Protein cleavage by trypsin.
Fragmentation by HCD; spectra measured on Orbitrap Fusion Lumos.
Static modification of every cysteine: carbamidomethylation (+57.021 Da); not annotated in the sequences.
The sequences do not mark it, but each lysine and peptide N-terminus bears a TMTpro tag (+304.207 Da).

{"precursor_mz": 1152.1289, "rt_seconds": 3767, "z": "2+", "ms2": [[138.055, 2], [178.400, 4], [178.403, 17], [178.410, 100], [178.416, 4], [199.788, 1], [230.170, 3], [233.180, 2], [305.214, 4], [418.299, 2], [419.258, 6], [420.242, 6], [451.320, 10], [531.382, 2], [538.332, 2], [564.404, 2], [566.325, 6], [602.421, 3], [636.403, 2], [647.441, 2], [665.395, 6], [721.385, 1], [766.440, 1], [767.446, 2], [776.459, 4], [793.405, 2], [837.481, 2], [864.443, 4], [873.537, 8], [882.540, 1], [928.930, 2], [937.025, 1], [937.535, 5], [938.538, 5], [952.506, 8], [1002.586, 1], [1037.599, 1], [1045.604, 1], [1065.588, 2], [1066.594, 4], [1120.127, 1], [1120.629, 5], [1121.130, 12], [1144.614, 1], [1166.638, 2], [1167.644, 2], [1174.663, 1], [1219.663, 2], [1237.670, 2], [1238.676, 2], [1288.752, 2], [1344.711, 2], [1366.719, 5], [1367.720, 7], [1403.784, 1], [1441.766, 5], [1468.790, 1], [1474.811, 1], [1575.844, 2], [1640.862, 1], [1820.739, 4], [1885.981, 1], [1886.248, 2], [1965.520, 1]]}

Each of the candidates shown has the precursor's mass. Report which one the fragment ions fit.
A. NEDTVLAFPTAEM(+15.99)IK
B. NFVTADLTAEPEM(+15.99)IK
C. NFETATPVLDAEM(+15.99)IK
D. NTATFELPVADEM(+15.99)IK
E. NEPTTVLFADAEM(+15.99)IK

Final answer: B, NFVTADLTAEPEM(+15.99)IK. Matched b and y ions: 3 for A, 13 for B, 5 for C, 3 for D and 3 for E.

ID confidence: firm
Ions assigned: y1 (451.320), y2 (564.404), y5 (937.535), b1 (419.258), b2 (566.325), b3 (665.395), b4 (766.440), b5 (837.481), b6 (952.506), b7 (1065.588), b8 (1166.638), b9 (1237.670), b10 (1366.719), y3-CH4SO (647.441), y5-CH4SO (873.537), y6-CH4SO (1002.586), y8-CH4SO (1174.663), b9-H2O (1219.663), a2 (538.332), a7 (1037.599), prec-CH4SO^2+ (1120.127), intact tag (305.214), y5 isotope (938.538), b8 isotope (1167.644), b10 isotope (1367.720)